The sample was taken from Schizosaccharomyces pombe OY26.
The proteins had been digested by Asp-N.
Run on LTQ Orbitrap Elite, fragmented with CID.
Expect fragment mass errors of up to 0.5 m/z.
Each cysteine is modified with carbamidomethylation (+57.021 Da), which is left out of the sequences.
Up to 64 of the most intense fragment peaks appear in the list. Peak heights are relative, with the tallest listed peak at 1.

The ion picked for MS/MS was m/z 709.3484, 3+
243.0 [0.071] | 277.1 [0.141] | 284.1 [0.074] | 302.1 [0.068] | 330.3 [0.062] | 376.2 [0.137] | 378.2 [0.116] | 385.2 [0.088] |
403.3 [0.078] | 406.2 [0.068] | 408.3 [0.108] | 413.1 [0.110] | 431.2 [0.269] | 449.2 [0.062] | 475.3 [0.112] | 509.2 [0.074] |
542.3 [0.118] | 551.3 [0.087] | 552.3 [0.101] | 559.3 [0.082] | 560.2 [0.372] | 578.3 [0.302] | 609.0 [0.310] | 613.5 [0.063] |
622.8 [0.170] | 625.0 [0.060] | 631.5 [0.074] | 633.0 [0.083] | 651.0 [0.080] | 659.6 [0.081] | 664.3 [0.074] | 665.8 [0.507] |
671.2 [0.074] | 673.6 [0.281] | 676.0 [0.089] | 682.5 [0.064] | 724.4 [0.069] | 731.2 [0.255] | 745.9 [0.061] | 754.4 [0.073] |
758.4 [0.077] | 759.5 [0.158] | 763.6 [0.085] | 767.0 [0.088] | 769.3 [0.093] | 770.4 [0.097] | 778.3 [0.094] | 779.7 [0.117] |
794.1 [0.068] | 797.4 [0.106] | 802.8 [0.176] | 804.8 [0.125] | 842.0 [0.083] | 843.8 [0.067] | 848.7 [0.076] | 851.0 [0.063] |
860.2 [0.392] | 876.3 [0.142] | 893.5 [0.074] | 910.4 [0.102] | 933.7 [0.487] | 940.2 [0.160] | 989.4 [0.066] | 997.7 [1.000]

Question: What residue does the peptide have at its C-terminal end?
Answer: Asparagine, symbol N.

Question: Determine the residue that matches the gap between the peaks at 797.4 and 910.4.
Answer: Delta = 113.0; match: leucine or isoleucine (L/I) (residue mass 113.1).

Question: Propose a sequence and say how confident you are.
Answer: DPHPDNSKIVILMGSNFQN - 0.99

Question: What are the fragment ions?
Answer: 408.3 -> y_3+; 552.3 -> b_10++; 609.0 -> b_11++; 622.8 -> b_17+++; 665.8 -> b_12++ or b_18+++; 671.2 -> y_18+++; 673.6 -> y_12-H2O++; 682.5 -> y_12++; 731.2 -> b_13++; 759.5 -> b_14++; 763.6 -> b_7+; 794.1 -> b_15-H2O++; 797.4 -> y_7+; 860.2 -> b_16++; 893.5 -> y_8-NH3+; 910.4 -> y_8+; 933.7 -> b_17++; 997.7 -> b_18++